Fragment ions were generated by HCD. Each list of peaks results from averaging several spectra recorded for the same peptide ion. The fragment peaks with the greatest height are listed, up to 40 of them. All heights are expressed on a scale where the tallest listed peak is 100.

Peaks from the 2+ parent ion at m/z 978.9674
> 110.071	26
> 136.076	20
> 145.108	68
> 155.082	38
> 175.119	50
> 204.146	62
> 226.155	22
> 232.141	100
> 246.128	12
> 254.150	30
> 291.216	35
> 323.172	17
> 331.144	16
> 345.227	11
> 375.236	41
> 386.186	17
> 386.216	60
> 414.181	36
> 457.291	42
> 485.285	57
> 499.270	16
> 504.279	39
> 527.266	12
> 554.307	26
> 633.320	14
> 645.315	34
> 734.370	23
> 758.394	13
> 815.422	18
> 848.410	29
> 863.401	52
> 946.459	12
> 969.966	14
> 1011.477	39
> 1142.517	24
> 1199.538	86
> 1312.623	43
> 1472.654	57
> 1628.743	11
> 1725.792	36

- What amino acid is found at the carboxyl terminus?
  Arginine [R].

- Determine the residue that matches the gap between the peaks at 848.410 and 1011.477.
  gap=163.067; residue=tyrosine (Y); residue mass=163.063

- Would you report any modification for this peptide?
  Yes. What should be reported: an iTRAQ 4-plex tag on the N-terminus and carbamidomethylation on C5.

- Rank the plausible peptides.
  * (+144.10)-SPGVC(+57.02)LGMYNTEESIR - very strong

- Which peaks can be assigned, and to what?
  136.076 = immonium Y | 145.108 = intact tag | 155.082 = internal PG | 175.119 = y1+ | 204.146 = a1+ | 232.141 = b1+ | 254.150 = internal PGV | 331.144 = internal C(+57.02)LG | 375.236 = y3+ | 386.216 = b3+ | 414.181 = internal PGVC(+57.02) | 457.291 = a4+ | 485.285 = b4+ | 504.279 = y4+ | 527.266 = internal PGVC(+57.02)L | 633.320 = y5+ | 645.315 = b5+ | 734.370 = y6+ | 758.394 = b6+ | 815.422 = b7+ | 848.410 = y7+ | 863.401 = y15++ | 946.459 = b8+ | 969.966 = prec-H2O++ | 1011.477 = y8+ | 1142.517 = y9+ | 1199.538 = y10+ | 1312.623 = y11+ | 1472.654 = y12+ | 1628.743 = y14+ | 1725.792 = y15+

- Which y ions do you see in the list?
  y1, y3, y4, y5, y6, y7, y8, y9, y10, y11, y12, y14 and y15.

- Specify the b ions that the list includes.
  b1, b3, b4, b5, b6, b7 and b8.

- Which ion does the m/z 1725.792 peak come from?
  Identity of m/z 1725.792: y15+ - the last 15 residues (PGVCLGMYNTEESIR), charge 1+.